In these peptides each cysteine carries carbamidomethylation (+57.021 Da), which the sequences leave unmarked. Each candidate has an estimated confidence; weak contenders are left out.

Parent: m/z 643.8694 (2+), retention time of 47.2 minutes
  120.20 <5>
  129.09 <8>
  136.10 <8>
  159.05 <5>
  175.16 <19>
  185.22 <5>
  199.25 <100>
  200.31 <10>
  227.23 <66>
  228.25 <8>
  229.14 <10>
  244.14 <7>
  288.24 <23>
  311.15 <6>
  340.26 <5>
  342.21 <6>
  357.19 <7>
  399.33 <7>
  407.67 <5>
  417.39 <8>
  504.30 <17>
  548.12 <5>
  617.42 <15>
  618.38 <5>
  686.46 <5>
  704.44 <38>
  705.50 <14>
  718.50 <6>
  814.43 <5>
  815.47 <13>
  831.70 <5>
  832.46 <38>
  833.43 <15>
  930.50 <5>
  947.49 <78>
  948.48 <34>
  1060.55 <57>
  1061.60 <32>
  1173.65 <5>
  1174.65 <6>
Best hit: LIIDQSLSEIR
Chance of being right: 65%
Alternatives: LLIDQSLSEIR (30%)
These differ only by I and L, which have the same mass.
Observed mass: 1285.724 Da
Assigned peaks, assuming the first:
mz,ion
175.16,y1
199.25,a2
227.23,b2
288.24,y2
340.26,b3
399.33,y3-H2O
417.39,y3
504.30,y4
617.42,y5
618.38,y5 13C
686.46,y6-H2O
704.44,y6
705.50,y6 13C
814.43,y7-H2O
815.47,y7-NH3
832.46,y7
833.43,y7 13C
930.50,y8-NH3
947.49,y8
948.48,y8 13C
1060.55,y9
1061.60,y9 13C
1173.65,y10

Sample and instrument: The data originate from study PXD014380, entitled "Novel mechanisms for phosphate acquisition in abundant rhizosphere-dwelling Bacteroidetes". Derived from Flavobacterium sp. 316. Conditions of this sample: strain: DSM2064 (UW101); treatment: phosphate replete; dose: 1.4 mM KH2PO4; medium: Minimal A medium with glucose. Enzymatic digestion was performed using trypsin. Note that the instrument was Orbitrap Fusion ETD. Fragment m/z values are accurate only to about 0.5.